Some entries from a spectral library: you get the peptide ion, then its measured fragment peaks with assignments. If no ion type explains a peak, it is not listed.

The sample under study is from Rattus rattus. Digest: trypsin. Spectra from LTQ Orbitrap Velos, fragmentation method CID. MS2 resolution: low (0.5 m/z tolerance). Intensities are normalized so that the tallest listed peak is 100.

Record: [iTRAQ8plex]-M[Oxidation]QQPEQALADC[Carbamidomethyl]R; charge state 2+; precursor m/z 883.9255
335.2 89 [y2]
450.2 13 [y3]
521.2 12 [y4]
634.3 9 [y5]
691.4 7 [b3-NH3]
705.4 18 [y6]
708.4 38 [b3]
833.5 22 [y7]
834.6 12 [y7 isotope]
934.5 13 [b5]
1059.5 100 [y9]
1060.6 40 [y9 isotope]
1133.6 7 [b7]
1170.6 12 [y10-NH3]
1171.5 7 [y10-NH3 isotope]
1187.7 21 [y10]
1315.6 16 [y11]
1316.7 11 [y11 isotope]
1432.7 47 [b10]
1433.7 34 [b10 isotope]
Probability correct: 0.99

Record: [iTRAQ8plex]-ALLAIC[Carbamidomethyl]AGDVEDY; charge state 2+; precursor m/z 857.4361
297.2 3 [y2]
376.3 9 [b1]
408.1 4 [y3-H2O]
426.2 6 [y3]
489.4 11 [b2]
525.3 2 [y4]
602.4 26 [b3]
673.5 33 [b4]
674.5 3 [b4 isotope]
697.3 9 [y6]
768.4 14 [y7]
786.6 100 [b5]
787.6 7 [b5 isotope]
928.4 70 [y8]
929.4 11 [y8 isotope]
946.6 21 [b6]
947.6 3 [b6 isotope]
1017.7 23 [b7]
1018.6 4 [b7 isotope]
1041.5 17 [y9]
1042.5 5 [y9 isotope]
1074.6 10 [b8]
1112.5 20 [y10]
1113.5 4 [y10 isotope]
1189.6 20 [b9]
1190.6 4 [b9 isotope]
1288.7 35 [b10]
1289.7 5 [b10 isotope]
1338.6 6 [y12]
1417.7 10 [b11]
Probability correct: 0.99